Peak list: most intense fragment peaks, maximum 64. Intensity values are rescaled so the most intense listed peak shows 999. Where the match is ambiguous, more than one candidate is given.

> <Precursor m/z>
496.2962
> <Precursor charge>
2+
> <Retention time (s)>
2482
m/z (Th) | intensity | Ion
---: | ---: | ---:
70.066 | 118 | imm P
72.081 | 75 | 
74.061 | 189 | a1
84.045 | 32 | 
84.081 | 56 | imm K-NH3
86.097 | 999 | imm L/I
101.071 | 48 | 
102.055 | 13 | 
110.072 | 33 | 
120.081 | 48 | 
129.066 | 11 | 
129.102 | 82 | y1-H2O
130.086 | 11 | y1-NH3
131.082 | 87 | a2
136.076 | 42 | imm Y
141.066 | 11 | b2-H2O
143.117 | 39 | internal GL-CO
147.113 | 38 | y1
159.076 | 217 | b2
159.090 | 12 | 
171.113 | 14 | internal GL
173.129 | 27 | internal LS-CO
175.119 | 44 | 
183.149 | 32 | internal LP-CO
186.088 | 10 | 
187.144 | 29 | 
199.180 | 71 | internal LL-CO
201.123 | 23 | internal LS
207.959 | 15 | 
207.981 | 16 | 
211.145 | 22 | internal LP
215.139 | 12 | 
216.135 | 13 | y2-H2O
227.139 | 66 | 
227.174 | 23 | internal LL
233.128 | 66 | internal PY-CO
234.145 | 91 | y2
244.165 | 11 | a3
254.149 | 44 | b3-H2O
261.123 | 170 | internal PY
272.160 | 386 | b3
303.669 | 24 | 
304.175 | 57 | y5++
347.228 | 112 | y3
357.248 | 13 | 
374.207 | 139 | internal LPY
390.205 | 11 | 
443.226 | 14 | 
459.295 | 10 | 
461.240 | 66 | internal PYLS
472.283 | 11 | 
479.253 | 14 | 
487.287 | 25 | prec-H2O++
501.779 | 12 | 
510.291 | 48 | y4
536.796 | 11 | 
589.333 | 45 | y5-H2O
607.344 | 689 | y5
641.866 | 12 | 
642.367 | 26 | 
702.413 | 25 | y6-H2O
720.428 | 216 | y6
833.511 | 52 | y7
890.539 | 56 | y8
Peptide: TGLLPYLSK (near certain)
Formula: C47H78N10O13
Theoretical neutral mass: 990.5750 Da
Bond coverage: 8 of 8
Measured neutral mass: 990.578 Da

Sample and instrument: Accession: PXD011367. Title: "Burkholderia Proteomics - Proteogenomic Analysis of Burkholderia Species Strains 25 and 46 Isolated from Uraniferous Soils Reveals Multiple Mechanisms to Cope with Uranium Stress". Biological source: Burkholderia sp. H5.7(2011). Recorded for this sample: strain: SRS-46; genome: SAMN08567954; material: cells; treatment: uranyl nitrate; dose: 1000 µM uranium; time: 1 day; medium: 4 M medium with 0.04% yeast extract. Proteolysis was carried out with trypsin. Data acquired on Q Exactive.